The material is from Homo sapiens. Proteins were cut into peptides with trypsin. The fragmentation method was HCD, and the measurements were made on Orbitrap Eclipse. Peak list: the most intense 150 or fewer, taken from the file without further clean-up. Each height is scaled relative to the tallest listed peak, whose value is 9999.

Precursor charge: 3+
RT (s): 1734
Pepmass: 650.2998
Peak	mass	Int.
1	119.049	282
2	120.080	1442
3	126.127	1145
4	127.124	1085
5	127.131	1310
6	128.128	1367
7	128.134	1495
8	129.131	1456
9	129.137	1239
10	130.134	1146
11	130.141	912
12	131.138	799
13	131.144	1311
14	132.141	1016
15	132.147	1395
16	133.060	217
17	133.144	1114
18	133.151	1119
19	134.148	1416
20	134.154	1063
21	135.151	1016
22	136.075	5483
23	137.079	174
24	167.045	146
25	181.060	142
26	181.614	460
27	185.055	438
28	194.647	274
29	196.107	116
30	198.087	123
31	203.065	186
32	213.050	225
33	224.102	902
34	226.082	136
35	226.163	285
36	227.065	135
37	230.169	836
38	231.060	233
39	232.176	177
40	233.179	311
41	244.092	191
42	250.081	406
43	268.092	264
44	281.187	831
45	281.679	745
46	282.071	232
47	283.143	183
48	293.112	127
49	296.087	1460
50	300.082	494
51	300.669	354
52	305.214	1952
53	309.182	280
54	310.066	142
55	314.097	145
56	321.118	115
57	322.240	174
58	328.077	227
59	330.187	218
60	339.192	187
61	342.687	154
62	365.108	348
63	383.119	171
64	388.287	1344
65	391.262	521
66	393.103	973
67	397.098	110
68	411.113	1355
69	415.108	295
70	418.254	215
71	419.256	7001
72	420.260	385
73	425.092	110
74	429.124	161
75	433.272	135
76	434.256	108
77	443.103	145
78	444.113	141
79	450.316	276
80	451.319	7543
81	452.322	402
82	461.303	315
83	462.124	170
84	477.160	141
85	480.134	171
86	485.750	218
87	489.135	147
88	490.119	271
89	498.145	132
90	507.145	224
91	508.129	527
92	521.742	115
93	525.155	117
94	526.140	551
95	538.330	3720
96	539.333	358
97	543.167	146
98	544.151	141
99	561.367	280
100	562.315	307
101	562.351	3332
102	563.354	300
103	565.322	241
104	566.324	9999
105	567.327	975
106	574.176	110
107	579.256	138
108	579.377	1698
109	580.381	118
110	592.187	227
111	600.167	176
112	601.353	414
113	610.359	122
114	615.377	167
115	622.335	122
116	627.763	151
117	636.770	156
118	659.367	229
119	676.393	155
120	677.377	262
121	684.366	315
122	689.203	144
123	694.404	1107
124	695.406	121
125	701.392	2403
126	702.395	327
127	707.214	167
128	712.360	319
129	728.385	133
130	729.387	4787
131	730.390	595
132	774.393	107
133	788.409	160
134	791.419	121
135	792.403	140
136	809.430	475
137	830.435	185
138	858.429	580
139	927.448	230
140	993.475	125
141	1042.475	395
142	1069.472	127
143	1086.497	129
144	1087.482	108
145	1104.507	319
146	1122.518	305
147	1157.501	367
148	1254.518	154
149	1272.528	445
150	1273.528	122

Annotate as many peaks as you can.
[(451.319, "y1 +K[+304.2071]"), (226.163, "y1^2"), (579.377, "y2 +Q"), (694.404, "y3 +D"), (809.430, "y4 +D"), (419.256, "b1 +[+304.2071]-N"), (566.324, "b2 +F"), (729.387, "b3 +Y"), (858.429, "b4 +E"), (561.367, "y2-H2O"), (562.351, "y2-NH3"), (281.679, "y2-NH3^2"), (676.393, "y3-H2O"), (677.377, "y3-NH3"), (339.192, "y3-NH3^2"), (791.419, "y4-H2O"), (792.403, "y4-NH3"), (993.475, "y6-H3PO4"), (1122.518, "y7-H3PO4"), (712.360, "b3-NH3"), (927.448, "b5-H3PO4"), (1042.475, "b6-H3PO4"), (1157.501, "b7-H3PO4"), (1272.528, "b8-H3PO4"), (391.262, "a1"), (538.330, "a2"), (701.392, "a3"), (830.435, "a4"), (203.065, "internal DD-CO"), (231.060, "internal DD"), (244.092, "internal DQ"), (293.112, "internal YE"), (120.080, "imm. F"), (136.075, "imm. Y"), (305.214, "cleaved tag"), (126.127, "tag reporter"), (127.124, "tag reporter"), (127.131, "tag reporter"), (128.128, "tag reporter"), (128.134, "tag reporter"), (129.131, "tag reporter"), (129.137, "tag reporter"), (130.134, "tag reporter"), (130.141, "tag reporter"), (131.138, "tag reporter"), (131.144, "tag reporter"), (132.141, "tag reporter"), (132.147, "tag reporter"), (133.144, "tag reporter"), (133.151, "tag reporter"), (134.148, "tag reporter"), (134.154, "tag reporter"), (135.151, "tag reporter"), (137.079, "imm. Y isotope"), (420.260, "b1 isotope"), (452.322, "y1 isotope"), (539.333, "a2 isotope"), (563.354, "y2-NH3 isotope"), (567.327, "b2 isotope"), (580.381, "y2 isotope"), (695.406, "y3 isotope"), (702.395, "a3 isotope"), (730.390, "b3 isotope"), (1273.528, "b8-H3PO4 isotope")]

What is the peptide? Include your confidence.
[+304.2071]-NFYES[+79.9663]DDDQK[+304.2071]
Probability correct: 99%

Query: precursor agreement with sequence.
Calculated m/z: 650.2989; error: +1.4 ppm.

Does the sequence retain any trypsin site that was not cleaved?
None present.

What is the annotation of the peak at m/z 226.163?
The ion y1^2 gives the peak at m/z 226.163; it corresponds to the last residue (K), charge 2+.

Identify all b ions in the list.
b1, b2, b3 and b4.